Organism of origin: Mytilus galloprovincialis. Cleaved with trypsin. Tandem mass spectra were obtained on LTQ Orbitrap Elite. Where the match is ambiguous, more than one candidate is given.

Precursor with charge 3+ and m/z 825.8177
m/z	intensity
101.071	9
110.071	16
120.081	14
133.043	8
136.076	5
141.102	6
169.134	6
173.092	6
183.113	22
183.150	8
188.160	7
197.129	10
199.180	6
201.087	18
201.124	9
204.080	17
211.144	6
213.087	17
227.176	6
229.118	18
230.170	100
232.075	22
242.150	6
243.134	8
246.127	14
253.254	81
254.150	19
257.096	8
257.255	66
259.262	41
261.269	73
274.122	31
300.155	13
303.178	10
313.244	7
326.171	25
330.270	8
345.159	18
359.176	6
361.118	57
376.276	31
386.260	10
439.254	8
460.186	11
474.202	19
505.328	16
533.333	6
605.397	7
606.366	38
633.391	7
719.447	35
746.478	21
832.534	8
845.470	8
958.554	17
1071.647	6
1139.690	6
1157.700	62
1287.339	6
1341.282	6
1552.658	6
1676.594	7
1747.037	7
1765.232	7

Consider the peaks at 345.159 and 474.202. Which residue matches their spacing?
For a gap of 129.043, the match is glutamate (E), with residue mass 129.043.

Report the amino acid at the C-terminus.
K, lysine.

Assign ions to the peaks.
imm. Q = 101.071; imm. F = 120.081; imm. C(cam) = 133.043; tag ion = 230.170; a2 = 246.127; b2 = 274.122; int. AEV = 300.155; int. PDL = 326.171; b3 = 345.159; int. C(cam)AE = 361.118; y1 = 376.276; int. PDLI = 439.254; int. C(cam)AEV = 460.186; b4 = 474.202; y3 = 606.366; int. QFK(tmt) = 633.391; y4 = 719.447; int. IQFK(tmt) = 746.478; y5 = 832.534; y8-H2O = 1139.690; y8 = 1157.700

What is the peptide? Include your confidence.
{"IC(cam)AEVIQFK(tmt)PDLIITEK(tmt)": "99%"}

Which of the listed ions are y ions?
y1, y3, y4, y5 and y8.

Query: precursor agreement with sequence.
m/z calculated: 825.8147. Resulting error: +3.6 ppm.

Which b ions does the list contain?
b2, b3 and b4.

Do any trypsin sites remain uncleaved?
There are none.